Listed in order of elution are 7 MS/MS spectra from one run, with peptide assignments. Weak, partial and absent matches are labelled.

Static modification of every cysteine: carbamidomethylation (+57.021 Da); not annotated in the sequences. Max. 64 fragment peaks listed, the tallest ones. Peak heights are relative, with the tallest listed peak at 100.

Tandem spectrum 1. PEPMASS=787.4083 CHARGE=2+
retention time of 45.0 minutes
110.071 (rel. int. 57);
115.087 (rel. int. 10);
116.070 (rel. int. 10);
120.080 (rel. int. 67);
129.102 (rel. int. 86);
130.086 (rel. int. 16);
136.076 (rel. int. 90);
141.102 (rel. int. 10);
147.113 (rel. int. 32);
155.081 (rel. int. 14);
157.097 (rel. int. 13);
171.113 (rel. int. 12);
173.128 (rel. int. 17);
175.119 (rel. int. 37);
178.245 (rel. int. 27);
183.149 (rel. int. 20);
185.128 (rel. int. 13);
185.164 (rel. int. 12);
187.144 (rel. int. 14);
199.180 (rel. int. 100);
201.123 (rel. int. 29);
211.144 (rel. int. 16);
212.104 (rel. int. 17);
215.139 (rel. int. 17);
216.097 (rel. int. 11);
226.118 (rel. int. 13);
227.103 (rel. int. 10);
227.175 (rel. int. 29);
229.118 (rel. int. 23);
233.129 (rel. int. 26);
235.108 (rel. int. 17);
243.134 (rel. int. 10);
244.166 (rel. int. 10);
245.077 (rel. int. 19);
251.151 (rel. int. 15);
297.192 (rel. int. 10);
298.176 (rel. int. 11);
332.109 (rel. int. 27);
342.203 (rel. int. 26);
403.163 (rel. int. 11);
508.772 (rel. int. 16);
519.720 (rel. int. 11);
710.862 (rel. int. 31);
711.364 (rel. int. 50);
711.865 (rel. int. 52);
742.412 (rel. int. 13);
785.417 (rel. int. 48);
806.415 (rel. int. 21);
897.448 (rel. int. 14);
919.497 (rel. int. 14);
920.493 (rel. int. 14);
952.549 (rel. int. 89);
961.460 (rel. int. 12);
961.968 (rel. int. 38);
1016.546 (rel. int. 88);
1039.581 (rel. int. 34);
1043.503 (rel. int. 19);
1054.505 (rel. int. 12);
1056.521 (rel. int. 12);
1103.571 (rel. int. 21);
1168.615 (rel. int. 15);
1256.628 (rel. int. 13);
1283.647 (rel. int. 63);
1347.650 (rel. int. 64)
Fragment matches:
mz,ion
175.119,y1+ +R
806.415,y6+
919.497,y7+ +L
1016.546,y8+ +P
508.772,y8++
1103.571,y9+ +S
1347.650,y11+ +DE
227.175,b2+ +II
342.203,b3+ +D
897.448,b8+
742.412,y6-CH4SO+
952.549,y8-CH4SO+
1039.581,y9-CH4SO+
1168.615,y10-CH4SO+
1283.647,y11-CH4SO+
199.180,a2+
298.176,int SPL
332.109,int DES
920.493,y7+ 13C
Best hit: IIDESPLEM(ox)VE(me)IR (low); alternatively IIDESPLE(me)M(ox)VEIR (very low)
Organism: Prevotella intermedia

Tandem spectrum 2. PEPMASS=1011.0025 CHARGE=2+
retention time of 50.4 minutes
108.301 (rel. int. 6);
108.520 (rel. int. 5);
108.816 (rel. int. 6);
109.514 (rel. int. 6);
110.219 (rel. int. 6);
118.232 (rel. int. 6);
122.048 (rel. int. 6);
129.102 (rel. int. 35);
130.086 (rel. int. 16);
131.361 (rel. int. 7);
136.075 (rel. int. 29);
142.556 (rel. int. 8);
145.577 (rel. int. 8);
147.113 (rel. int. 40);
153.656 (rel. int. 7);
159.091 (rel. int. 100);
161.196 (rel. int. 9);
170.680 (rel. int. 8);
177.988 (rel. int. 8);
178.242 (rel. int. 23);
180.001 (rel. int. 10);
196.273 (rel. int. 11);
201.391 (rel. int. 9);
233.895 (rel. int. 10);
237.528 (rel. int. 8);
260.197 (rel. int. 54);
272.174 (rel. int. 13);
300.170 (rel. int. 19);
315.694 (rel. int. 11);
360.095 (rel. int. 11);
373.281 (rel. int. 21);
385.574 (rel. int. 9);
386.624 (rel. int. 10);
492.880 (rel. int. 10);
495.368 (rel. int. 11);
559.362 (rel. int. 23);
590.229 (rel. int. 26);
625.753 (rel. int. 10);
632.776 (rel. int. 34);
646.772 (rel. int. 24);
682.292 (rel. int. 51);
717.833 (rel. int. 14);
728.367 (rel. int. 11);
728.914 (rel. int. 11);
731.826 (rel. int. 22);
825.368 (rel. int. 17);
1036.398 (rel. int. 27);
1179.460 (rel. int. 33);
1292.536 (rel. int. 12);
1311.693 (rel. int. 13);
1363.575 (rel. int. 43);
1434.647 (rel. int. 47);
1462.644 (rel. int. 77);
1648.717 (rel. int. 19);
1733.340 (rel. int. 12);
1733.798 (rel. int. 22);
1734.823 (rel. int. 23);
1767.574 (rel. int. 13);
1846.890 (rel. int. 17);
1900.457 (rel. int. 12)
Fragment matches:
mz,ion
147.113,y1+ +K
260.197,y2+ +L
373.281,y3+ +L
559.362,y4+ +W
728.914,y12++
1036.398,b9+
1179.460,b10+ +E(me)
590.229,b10++
1292.536,b11+ +I
646.772,b11++
1363.575,b12+ +A
682.292,b12++
1462.644,b13+ +V
731.826,b13++
1648.717,b14+ +W
129.102,y1-H2O+
130.086,y1-NH3+
1434.647,a13+
272.174,int WL-CO
300.170,int WL
136.075,imm. Y
159.091,imm. W
Best hit: YGNDDERADE(me)IAVWLLK (fairly high)
Explained intensity: 63%; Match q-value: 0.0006

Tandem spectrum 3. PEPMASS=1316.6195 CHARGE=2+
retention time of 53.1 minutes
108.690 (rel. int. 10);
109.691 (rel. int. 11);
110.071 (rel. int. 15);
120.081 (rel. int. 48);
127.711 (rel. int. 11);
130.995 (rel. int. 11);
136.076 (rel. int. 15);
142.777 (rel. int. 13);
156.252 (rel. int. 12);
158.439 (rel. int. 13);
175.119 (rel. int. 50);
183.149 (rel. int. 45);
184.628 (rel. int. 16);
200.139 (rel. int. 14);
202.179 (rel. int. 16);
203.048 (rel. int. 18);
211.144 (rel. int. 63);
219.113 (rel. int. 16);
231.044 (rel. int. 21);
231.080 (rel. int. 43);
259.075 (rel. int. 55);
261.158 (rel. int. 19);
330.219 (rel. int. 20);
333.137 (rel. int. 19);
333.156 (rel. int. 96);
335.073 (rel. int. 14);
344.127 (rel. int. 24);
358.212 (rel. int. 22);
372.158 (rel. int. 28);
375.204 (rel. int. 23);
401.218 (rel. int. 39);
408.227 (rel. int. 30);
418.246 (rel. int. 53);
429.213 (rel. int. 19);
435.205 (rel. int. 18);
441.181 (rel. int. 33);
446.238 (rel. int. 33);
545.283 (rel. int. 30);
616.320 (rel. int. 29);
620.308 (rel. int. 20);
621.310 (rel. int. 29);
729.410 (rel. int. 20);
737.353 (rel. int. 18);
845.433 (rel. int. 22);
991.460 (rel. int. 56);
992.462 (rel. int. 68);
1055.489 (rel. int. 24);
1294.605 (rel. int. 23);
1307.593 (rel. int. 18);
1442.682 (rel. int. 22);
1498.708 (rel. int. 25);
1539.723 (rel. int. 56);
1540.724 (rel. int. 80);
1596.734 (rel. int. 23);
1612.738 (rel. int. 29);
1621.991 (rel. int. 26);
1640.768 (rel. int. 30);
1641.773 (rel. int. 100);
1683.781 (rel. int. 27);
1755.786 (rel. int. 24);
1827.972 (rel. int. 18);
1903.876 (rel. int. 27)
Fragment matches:
mz,ion
261.158,y2+ +NK
408.227,y3+ +F
545.283,y4+ +H
616.320,y5+ +A
729.410,y6+ +L
1498.708,y13+
1612.738,y14+ +N
1683.781,y15+ +A
219.113,b2+ +FA
333.156,b3+ +N
446.238,b4+ +L
1903.876,b17+
429.213,b4-NH3+
418.246,a4+
375.204,int NLF
110.071,imm. H
120.081,imm. F
136.076,imm. Y
Best hit: FANLFIQDANGTYN(deam)FADLAHFNK (low); alternatively FANLFIQDAN(deam)GTYNFADLAHFNK (very low)

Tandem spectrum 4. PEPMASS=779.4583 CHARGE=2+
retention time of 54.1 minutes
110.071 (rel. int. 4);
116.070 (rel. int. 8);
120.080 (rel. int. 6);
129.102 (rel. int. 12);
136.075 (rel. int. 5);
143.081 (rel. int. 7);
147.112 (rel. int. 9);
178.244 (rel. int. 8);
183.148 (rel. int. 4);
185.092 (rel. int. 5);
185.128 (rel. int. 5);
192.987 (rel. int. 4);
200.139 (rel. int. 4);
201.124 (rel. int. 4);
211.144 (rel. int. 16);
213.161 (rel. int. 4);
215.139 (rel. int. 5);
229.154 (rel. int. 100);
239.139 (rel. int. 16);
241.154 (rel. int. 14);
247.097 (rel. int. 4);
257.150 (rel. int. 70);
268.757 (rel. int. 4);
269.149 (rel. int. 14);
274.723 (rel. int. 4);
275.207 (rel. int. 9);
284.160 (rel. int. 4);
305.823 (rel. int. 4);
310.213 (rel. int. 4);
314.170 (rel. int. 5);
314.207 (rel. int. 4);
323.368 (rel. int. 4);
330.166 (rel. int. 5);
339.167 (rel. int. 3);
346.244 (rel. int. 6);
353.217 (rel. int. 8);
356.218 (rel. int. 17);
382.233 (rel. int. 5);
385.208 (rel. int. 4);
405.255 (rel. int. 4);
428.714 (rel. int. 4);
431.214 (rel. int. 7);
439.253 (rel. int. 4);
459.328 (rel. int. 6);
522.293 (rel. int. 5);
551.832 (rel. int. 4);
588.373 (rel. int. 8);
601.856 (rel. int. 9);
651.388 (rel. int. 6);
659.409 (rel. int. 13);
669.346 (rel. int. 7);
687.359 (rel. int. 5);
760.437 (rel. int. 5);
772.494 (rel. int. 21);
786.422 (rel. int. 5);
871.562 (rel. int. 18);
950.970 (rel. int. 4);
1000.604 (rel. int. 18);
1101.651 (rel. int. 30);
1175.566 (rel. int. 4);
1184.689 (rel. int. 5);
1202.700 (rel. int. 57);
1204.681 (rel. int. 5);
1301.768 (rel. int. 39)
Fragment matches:
mz,ion
147.112,y1+ +K
275.207,y2+ +K
346.244,y3+ +A
459.328,y4+ +I
588.373,y5+ +E
659.409,y6+ +A
772.494,y7+ +I
871.562,y8+ +V
1000.604,y9+ +E
1101.651,y10+ +T
1202.700,y11+ +T
601.856,y11++
1301.768,y12+ +V
651.388,y12++
257.150,b2+ +(ac)-TI
356.218,b3+ +V
687.359,b6+ +TTE
786.422,b7+ +V
129.102,y1-H2O+
1184.689,y11-H2O+
239.139,b2-H2O+
439.253,b4-H2O+
669.346,b6-H2O+
116.070,a1+
229.154,a2+
185.128,int IA
200.139,int AK
201.124,int VT
213.161,int IV
314.170,int IAE
314.207,int IVT
330.166,int TEV
385.208,int AEIA
431.214,int VTTE
Best hit: (ac)-TIVTTEVIAEIAKK (medium)

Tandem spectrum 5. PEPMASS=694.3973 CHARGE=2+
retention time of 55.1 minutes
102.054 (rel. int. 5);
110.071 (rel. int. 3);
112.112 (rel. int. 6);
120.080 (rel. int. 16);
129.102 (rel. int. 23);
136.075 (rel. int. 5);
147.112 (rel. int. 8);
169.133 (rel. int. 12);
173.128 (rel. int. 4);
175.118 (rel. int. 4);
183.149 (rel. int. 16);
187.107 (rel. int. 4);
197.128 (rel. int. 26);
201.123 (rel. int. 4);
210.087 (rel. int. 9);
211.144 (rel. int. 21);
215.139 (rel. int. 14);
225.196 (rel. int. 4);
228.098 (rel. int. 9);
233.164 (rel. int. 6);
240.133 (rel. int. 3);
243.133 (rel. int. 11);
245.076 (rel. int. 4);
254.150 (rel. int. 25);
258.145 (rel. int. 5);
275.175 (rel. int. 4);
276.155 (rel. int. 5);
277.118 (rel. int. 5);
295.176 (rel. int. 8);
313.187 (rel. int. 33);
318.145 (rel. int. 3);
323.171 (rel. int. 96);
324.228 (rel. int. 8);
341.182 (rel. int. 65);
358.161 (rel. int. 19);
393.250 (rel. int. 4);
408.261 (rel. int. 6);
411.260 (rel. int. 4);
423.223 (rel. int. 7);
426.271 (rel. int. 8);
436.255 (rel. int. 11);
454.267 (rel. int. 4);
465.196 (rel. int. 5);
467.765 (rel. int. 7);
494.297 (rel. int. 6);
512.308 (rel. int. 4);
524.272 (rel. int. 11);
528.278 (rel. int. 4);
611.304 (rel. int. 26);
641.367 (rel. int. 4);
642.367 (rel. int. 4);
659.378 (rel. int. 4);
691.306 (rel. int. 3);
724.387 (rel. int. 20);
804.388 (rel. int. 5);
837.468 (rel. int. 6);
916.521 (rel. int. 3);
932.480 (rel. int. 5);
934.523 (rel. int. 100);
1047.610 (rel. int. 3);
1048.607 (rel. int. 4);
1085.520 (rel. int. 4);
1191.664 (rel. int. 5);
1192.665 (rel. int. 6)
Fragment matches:
mz,ion
147.112,y1+ +K
276.155,y2+ +E
423.223,y3+ +F
524.272,y4+ +T
611.304,y5+ +S
724.387,y6+ +I
837.468,y7+ +I
934.523,y8+ +P
467.765,y8++
1047.610,y9+ +I
1191.664,y11+ +GS
197.128,b2+ +(+26)-IG
254.150,b3+ +G
341.182,b4+ +S
454.267,b5+ +I
129.102,y1-H2O+
258.145,y2-H2O+
916.521,y8-H2O+
323.171,b4-H2O+
436.255,b5-H2O+
112.112,a1+
169.133,a2+
313.187,a4+
426.271,a5+
173.128,int SI-CO
183.149,int IP-CO
201.123,int SI
211.144,int IP
277.118,int FE
324.228,int IPI
411.260,int SIPI
465.196,int STFE
512.308,int PIIST
659.378,int PIISTF
102.054,imm. E
120.080,imm. F
1192.665,y11+ 13C
Best hit: (+26)-IGGSIPIISTFEK (fairly high)
Explained intensity: 79%; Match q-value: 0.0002

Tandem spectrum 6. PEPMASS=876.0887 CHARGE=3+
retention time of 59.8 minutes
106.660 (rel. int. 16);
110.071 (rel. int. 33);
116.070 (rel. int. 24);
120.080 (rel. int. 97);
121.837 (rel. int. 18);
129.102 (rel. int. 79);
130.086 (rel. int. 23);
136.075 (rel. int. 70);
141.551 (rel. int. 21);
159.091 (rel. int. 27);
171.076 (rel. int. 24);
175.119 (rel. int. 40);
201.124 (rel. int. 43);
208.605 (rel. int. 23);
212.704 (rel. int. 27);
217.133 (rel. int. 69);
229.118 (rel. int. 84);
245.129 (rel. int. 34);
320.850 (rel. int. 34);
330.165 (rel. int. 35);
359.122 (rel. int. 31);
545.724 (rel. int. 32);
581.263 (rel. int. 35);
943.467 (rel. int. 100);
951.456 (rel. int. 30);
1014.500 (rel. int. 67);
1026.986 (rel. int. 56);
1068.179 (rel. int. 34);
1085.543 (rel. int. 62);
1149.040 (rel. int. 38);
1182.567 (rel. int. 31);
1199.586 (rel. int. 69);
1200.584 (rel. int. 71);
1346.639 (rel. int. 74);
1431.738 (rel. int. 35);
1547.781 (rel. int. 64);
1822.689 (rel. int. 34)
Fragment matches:
mz,ion
175.119,y1+ +R
581.263,y4+ +ENY
943.467,y7+ +SFK
1014.500,y8+ +A
1085.543,y9+ +A
1199.586,y10+ +N
1346.639,y11+ +F
1026.986,y17++
1149.040,y19++ +PF
229.118,b2+ +ID
330.165,b3+ +T
951.456,b8+
1182.567,y10-NH3+
201.124,a2+
217.133,int PF-CO
245.129,int PF
120.080,imm. F
136.075,imm. Y
1200.584,y10+ 13C
Best hit: IDTPFSE(me)FESLFNAASFKENYR (low); alternatively IDTPFSEFE(me)SLFNAASFKENYR (very low)

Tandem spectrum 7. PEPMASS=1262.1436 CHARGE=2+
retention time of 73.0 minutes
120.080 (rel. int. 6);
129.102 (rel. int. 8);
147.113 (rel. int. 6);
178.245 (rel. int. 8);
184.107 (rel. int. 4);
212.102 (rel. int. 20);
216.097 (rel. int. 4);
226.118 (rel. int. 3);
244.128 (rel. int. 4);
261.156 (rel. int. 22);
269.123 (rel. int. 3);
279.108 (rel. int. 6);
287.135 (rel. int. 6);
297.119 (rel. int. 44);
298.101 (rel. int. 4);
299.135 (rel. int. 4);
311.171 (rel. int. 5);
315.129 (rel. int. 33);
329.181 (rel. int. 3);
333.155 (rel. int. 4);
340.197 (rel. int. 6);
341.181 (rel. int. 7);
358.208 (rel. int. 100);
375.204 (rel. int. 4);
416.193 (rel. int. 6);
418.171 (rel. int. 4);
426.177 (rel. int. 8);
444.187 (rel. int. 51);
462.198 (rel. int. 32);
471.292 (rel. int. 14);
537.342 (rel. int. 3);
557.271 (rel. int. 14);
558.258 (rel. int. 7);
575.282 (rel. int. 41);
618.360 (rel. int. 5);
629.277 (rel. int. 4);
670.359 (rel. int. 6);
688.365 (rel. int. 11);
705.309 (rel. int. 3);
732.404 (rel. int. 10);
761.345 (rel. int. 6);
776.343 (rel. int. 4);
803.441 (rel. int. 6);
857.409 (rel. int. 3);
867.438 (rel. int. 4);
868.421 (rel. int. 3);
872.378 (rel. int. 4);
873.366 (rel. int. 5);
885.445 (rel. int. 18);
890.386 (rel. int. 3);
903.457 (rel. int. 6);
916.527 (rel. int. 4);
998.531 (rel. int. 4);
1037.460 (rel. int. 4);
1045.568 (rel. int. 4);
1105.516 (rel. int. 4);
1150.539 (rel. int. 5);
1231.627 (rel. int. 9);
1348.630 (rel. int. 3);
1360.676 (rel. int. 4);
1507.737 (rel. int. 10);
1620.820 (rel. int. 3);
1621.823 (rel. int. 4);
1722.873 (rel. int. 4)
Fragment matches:
mz,ion
147.113,y1+ +K
261.156,y2+ +N
358.208,y3+ +P
471.292,y4+ +I
618.360,y5+ +F
732.404,y6+ +N
803.441,y7+ +A
916.527,y8+ +L
1045.568,y9+ +E
1231.627,y11+ +GE
1360.676,y12+ +E
1507.737,y13+ +F
1620.820,y14+ +I
315.129,b3+ +(ac)-NGT
462.198,b4+ +F
575.282,b5+ +L
688.365,b6+ +L
903.457,b8+ +NT
129.102,y1-H2O+
244.128,y2-NH3+
340.197,y3-H2O+
341.181,y3-NH3+
297.119,b3-H2O+
298.101,b3-NH3+
444.187,b4-H2O+
557.271,b5-H2O+
558.258,b5-NH3+
670.359,b6-H2O+
885.445,b8-H2O+
998.531,b9-H2O+
287.135,a3+
184.107,int PN-CO
212.102,int PN
216.097,int NT
311.171,int LNT-H2O
329.181,int LNT
333.155,int ANF
375.204,int NFI
120.080,imm. F
1621.823,y14+ 13C
Best hit: (ac)-NGTFLLNTIFEGEELANFIPNK (fairly high)
Explained intensity: 84%; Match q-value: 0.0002

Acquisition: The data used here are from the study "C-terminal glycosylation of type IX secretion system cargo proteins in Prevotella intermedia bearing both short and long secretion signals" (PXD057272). In terms of species, the sample is from Prevotella intermedia ATCC 25611 = DSM 20706. Experimental condition: strain: ATCC 25611; medium: brain-heart infusion and tryptic soy broth with hemin, vitamin K and cysteine; time: 24 h growth. Proteins were subjected to digestion with trypsin. What were the spectra measured on? Orbitrap Fusion Lumos.